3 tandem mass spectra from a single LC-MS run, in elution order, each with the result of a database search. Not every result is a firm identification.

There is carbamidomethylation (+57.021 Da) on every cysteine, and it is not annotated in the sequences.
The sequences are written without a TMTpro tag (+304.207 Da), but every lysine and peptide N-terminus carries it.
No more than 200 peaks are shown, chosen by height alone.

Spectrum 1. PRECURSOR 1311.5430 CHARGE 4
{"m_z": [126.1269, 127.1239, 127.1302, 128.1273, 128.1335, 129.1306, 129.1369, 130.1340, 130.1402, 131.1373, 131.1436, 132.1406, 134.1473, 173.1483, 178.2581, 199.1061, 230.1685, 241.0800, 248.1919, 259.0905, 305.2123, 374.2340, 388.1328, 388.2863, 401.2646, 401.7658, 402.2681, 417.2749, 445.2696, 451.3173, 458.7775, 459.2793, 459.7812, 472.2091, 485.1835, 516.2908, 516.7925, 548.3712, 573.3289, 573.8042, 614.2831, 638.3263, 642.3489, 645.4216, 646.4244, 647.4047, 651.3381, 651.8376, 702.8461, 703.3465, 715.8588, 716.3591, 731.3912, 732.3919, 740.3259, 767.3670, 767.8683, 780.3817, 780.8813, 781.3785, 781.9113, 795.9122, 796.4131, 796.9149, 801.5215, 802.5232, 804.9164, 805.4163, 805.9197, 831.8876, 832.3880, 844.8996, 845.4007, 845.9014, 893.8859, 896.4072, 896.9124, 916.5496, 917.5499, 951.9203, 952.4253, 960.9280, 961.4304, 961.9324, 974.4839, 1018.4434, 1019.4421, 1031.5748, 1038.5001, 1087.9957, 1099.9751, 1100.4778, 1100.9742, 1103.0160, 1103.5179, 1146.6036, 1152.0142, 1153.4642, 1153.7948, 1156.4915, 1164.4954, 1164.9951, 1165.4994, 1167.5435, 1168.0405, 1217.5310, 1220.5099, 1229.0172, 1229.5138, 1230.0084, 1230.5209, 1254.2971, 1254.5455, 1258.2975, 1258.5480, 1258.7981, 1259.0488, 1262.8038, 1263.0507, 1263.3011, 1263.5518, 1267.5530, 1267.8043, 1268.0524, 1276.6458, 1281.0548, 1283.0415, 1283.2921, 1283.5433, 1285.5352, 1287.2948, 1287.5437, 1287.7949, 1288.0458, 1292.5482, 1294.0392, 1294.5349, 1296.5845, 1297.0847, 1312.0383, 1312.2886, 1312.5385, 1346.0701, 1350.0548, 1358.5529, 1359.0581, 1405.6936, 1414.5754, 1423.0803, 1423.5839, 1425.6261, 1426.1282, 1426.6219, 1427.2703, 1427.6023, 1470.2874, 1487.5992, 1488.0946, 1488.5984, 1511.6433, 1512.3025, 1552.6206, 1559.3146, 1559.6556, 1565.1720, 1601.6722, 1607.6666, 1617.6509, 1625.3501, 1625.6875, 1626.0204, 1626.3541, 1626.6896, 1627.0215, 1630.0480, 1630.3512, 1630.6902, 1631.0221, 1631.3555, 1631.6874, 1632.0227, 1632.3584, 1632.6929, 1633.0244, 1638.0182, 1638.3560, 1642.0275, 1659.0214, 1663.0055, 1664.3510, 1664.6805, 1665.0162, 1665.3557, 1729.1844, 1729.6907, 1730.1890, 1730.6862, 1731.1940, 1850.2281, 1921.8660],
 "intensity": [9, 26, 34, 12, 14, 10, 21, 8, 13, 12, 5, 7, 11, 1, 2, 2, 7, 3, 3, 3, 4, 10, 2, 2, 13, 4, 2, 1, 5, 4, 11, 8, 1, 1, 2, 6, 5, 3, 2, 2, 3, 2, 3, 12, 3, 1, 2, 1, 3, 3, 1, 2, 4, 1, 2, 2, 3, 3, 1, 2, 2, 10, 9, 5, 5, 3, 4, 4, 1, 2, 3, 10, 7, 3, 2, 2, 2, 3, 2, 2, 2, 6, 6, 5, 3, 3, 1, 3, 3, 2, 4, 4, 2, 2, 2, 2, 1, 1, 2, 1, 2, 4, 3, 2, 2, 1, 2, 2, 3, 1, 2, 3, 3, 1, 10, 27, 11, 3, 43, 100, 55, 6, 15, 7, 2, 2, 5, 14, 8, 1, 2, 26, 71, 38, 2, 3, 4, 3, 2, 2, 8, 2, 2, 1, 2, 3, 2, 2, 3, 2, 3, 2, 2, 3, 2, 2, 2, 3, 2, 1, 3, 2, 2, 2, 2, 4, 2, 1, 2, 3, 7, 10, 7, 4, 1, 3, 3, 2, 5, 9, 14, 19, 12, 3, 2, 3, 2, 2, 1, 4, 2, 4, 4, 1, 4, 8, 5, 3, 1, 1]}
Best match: S[Phospho]AAGS[Phospho]EKEEEPEEEEEEEEEYDEEEEEEDDDRPPK [98%]
Elemental formula: C191[13C]21H321N43[15N]6O100P2
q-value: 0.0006
Measured neutral mass: 5242.143 Da
Residues whose order the peaks leave open: G4-E10, P11-E18
Fragment annotation: 127.13 reporter ion, 127.12 reporter ion, 129.14 reporter ion, 128.13 reporter ion, 130.14 reporter ion, 401.26 y4++, 128.13 reporter ion, 131.14 reporter ion, 645.42 y3, 458.78 y5++, 134.15 reporter ion, 129.13 reporter ion, 844.90 b10-H3PO4++, 126.13 reporter ion, 1730.19 y25++ iso2, 130.13 reporter ion, 459.28 y5++ iso1, 845.40 b10-H3PO4++ iso1, 132.14 reporter ion, 960.93 y13++, 516.29 y6++, 961.43 y13++ iso1, 131.14 reporter ion, 1730.69 y25++ iso3, 961.93 y13++ iso2, 801.52 y4, 516.79 y6++ iso1, 445.27 b2-H3PO4, 1100.48 y15++ iso1, 401.77 y4++ iso1, 1099.98 y15++, 1729.69 y25++ iso1, 451.32 y1, 1165.00 y16++ iso1, 305.21 intact tag, 702.85 y9++, 646.42 y3 iso1, 845.90 b10-H3PO4++ iso2, 916.55 y5, 703.35 y9++ iso1, 1229.51 y17++ iso1, 832.39 y11++ iso1, 767.87 y10++ iso1, 1165.50 y16++ iso2, 1018.44 y14++, 1031.57 y6, 780.38 b9-H3PO4++, 802.52 y4 iso1, 614.28 b3, 548.37 y2, 651.34 b7-H3PO4++, 896.91 y12++ iso1, 1229.02 y17++, 716.36 b8-H3PO4++ iso1, 388.13 internal-EEE, 767.37 y10++, 573.33 b4-H3PO4, 952.43 y13-NH3++, 1100.97 y15++ iso2, 917.55 y5 iso1, 740.33 b5-H3PO4, 1230.52 y17++ iso3, 402.27 y4++ iso2, 638.33 y8++, 896.41 y12++, 1164.50 y16++, 573.80 y7++, 893.89 b10++, 485.18 internal-EEEP, 951.92 y13-H2O++, 831.89 y11++, 781.38 b9-H3PO4++ iso2, 1146.60 y7, 1220.51 y17-NH3++, 715.86 b8-H3PO4++, 1230.01 y17++ iso2, 651.84 b7-H3PO4++ iso1, 459.78 y5++ iso2, 780.88 b9-H3PO4++ iso1, 1729.18 y25++, 472.21 b1

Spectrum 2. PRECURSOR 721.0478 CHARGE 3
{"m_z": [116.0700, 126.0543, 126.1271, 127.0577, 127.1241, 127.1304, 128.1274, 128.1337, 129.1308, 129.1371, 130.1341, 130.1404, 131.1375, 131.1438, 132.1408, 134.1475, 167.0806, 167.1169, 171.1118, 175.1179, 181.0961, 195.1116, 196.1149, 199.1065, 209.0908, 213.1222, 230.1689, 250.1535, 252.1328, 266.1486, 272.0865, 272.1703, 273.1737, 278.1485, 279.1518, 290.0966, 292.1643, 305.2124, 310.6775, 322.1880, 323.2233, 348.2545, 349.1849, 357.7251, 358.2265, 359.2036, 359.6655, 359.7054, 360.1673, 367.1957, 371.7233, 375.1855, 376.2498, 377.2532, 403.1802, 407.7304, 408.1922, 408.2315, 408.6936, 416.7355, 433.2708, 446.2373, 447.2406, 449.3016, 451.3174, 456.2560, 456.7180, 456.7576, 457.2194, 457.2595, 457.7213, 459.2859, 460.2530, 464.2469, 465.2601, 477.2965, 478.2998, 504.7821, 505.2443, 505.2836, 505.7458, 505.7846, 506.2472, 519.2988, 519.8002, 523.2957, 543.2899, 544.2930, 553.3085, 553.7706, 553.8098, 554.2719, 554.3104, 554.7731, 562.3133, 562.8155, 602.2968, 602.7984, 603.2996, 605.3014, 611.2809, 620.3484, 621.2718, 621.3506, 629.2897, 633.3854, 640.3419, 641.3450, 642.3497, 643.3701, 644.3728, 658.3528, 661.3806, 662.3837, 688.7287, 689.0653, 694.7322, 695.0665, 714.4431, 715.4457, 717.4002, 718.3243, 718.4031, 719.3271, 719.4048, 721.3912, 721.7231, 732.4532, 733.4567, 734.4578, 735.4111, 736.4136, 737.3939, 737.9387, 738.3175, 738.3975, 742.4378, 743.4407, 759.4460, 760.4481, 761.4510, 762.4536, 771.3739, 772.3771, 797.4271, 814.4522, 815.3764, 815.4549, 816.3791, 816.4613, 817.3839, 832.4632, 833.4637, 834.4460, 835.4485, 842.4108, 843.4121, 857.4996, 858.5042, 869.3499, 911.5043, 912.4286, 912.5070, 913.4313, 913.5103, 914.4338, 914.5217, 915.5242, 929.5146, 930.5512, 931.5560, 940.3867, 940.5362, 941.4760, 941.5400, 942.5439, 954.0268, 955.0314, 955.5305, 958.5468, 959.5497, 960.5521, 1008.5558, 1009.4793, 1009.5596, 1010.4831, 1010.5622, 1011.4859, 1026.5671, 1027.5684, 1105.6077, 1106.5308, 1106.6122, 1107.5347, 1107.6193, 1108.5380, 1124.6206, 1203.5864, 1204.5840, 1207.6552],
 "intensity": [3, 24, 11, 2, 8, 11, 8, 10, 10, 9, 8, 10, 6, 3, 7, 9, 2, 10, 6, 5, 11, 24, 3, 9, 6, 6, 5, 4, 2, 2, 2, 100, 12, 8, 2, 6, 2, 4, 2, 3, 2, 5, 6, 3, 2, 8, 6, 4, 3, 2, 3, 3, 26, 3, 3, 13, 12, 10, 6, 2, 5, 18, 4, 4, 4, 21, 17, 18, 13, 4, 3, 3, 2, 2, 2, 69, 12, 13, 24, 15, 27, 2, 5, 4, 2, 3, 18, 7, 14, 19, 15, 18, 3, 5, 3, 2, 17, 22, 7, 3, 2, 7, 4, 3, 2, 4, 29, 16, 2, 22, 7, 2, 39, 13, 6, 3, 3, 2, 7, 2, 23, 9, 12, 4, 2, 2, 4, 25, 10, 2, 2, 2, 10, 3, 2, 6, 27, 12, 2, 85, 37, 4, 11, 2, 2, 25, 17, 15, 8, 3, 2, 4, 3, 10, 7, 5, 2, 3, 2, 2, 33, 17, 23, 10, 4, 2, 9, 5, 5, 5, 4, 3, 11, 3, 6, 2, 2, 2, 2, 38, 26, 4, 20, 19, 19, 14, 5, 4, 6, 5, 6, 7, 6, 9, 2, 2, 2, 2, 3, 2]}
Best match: ATPSVPTPPPPPPPAT[Phospho]PR [98%]
Elemental formula: C90[13C]7H155N22[15N]2O29P
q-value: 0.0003
Measured neutral mass: 2160.122 Da
Residues whose order the peaks leave open: P3-S4, P14-T16
Fragment annotation: 272.17 y2, 760.45 b5, 477.30 b2, 661.38 b4, 958.55 b7, 761.45 b5 iso1, 911.50 y9-H3PO4, 742.44 b5-H2O, 505.75 y9++ iso1, 959.55 b7 iso1, 376.25 b1, 814.45 y8-H3PO4, 732.45 a5, 195.11 internal-PP, 505.24 y9++, 912.51 y9-H3PO4 iso1, 717.40 y7-H3PO4, 602.80 y11++ iso1, 643.37 b4-H2O, 456.26 y9-H3PO4++, 1008.56 y10-H3PO4, 1009.48 y9, 553.77 y10++, 1009.56 y10-H3PO4 iso1, 554.27 y10++ iso1, 456.76 y9-H3PO4++ iso1, 912.43 y8, 456.72 y8++, 815.38 y7, 602.30 y11++, 553.81 y11-H3PO4++ iso1, 815.45 y8-H3PO4 iso1, 505.28 y10-H3PO4++ iso1, 1010.48 y9 iso1, 553.31 y11-H3PO4++, 457.22 y8++ iso1, 662.38 b4 iso1, 504.78 y10-H3PO4++, 407.73 y8-H3PO4++, 273.17 y2 iso1, 743.44 b5-H2O iso1, 718.40 y7-H3PO4 iso1, 478.30 b2 iso1, 408.19 y7++, 940.54 b7-H2O, 181.10 internal-TP-H2O, 127.13 reporter ion, 126.13 reporter ion, 128.13 reporter ion, 913.43 y8 iso1, 167.12 internal-PP-CO, 130.14 reporter ion, 733.46 a5 iso1, 408.23 y8-H3PO4++ iso1, 129.13 reporter ion, 718.32 y6, 199.11 internal-TP, 1107.53 y10 iso1, 134.15 reporter ion, 129.14 reporter ion, 816.38 y7 iso1, 130.13 reporter ion, 128.13 reporter ion, 359.20 y7-H3PO4++, 127.12 reporter ion, 644.37 b4-H2O iso1, 620.35 y6-H3PO4, 132.14 reporter ion, 603.30 y11++ iso2, 1106.53 y10, 1106.61 y11-H3PO4 iso1, 408.69 y7++ iso1, 941.54 b7-H2O iso1, 359.67 y6++, 171.11 internal-TP-CO, 131.14 reporter ion, 1105.61 y11-H3PO4, 554.77 y10++ iso2, 930.55 a7, 175.12 y1, 506.25 y9++ iso2, 348.25 a1, 1010.56 y10-H3PO4 iso2, 305.21 intact tag, 719.33 y6 iso1, 1011.49 y9 iso2, 913.51 y9-H3PO4 iso2, 931.56 a7 iso1, 762.45 b5 iso2, 457.26 y9-H3PO4++ iso2, 449.30 a2, 621.27 y5, 633.39 a4, 359.71 y7-H3PO4++ iso1, 960.55 b7 iso2, 131.14 reporter ion, 459.29 b2-H2O, 621.35 y6-H3PO4 iso1, 196.11 internal-PP iso1, 360.17 y6++ iso1, 816.46 y8-H3PO4 iso2, 523.30 y5-H3PO4, 377.25 b1 iso1, 857.50 b6, 554.31 y11-H3PO4++ iso2, 457.72 y8++ iso2, 858.50 b6 iso1, 1108.54 y10 iso2, 310.68 y6-H3PO4++, 460.25 internal-PPPPA, 266.15 internal-PPA, 1107.62 y11-H3PO4 iso2, 505.78 y10-H3PO4++ iso2, 817.38 y7 iso2, 292.16 internal-PPP, 942.54 b7-H2O iso2, 719.40 y7-H3PO4 iso2, 734.46 a5 iso2, 1203.59 y11, 914.43 y8 iso2

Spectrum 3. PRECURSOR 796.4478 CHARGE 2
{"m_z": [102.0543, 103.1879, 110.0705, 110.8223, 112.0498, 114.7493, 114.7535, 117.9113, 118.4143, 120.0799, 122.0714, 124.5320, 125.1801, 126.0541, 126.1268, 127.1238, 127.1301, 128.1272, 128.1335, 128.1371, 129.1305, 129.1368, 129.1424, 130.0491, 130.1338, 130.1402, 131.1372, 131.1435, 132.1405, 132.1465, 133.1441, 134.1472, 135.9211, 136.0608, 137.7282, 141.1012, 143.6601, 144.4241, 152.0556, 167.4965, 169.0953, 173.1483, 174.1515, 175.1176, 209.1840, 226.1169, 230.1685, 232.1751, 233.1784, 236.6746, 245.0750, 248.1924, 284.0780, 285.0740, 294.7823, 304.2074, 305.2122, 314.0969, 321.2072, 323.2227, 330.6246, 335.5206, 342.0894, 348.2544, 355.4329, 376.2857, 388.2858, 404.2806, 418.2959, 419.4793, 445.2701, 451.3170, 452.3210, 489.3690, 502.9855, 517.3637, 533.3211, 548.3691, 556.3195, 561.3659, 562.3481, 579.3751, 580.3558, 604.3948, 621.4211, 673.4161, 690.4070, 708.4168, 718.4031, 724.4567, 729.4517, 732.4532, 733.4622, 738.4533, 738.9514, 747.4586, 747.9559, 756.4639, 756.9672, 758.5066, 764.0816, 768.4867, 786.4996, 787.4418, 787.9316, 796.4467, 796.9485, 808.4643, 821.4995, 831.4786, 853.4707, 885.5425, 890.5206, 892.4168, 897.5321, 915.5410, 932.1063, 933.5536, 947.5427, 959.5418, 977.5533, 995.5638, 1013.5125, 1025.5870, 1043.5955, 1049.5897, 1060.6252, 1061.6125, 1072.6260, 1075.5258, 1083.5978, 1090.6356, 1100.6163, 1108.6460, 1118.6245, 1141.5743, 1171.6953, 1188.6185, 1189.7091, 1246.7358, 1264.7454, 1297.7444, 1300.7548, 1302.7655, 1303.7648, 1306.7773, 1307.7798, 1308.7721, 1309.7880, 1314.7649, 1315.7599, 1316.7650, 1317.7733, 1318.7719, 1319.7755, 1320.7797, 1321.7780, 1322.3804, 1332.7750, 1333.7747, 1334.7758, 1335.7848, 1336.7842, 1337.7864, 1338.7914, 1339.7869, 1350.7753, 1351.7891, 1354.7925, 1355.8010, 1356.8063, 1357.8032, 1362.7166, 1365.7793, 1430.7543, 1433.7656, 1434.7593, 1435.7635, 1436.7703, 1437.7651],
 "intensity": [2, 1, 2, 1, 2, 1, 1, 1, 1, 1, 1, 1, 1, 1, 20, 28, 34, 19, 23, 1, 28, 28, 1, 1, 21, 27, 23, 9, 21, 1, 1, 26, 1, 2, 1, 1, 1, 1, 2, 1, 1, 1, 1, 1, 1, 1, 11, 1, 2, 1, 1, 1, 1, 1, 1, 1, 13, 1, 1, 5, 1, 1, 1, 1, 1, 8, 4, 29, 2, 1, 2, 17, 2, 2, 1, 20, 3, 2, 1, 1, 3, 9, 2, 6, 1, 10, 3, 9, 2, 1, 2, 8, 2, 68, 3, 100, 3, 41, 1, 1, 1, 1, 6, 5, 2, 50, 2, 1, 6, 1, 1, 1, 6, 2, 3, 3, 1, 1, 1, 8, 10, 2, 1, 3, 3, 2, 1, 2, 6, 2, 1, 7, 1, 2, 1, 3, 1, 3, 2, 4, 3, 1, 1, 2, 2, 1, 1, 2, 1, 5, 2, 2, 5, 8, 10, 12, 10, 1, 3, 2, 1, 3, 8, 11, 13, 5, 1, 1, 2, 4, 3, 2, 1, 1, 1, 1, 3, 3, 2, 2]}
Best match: VISS[Phospho]IEQK [50%]; or VLSS[Phospho]IEQK [50%]
These differ only by I and L, which have the same mass.
Measured neutral mass: 1590.881 Da
Fragment annotation for the first candidate: 747.46 parent-H3PO4++, 796.45 parent++, 127.13 reporter ion, 404.28 b1, 129.13 reporter ion, 127.12 reporter ion, 129.14 reporter ion, 130.14 reporter ion, 134.15 reporter ion, 128.13 reporter ion, 131.14 reporter ion, 130.13 reporter ion, 132.14 reporter ion, 517.36 b2, 126.13 reporter ion, 128.13 reporter ion, 451.32 y1, 305.21 intact tag, 977.55 y6-H3PO4, 673.42 b4-H3PO4, 708.42 y3, 579.38 y2, 131.14 reporter ion, 376.29 a1, 1090.64 y7-H3PO4, 604.39 b3, 890.52 y5-H3PO4, 821.50 y4, 786.50 b5-H3PO4, 787.44 parent-H2O++, 690.41 y3-H2O, 1188.62 y7, 562.35 y2-NH3, 915.54 b6-H3PO4, 747.96 parent-H3PO4++ iso1, 1141.57 b7, 1043.60 b7-H3PO4, 787.93 parent-NH3++, 489.37 a2, 1075.53 y6, 452.32 y1 iso1, 102.05 imm(E), 796.95 parent++ iso1, 1013.51 b6, 561.37 y2-H2O, 133.14 reporter ion, 132.15 reporter ion, 129.14 reporter ion, 128.14 reporter ion

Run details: Sample conditions: fraction: 1. Digestion enzyme: trypsin. Frag. method: HCD.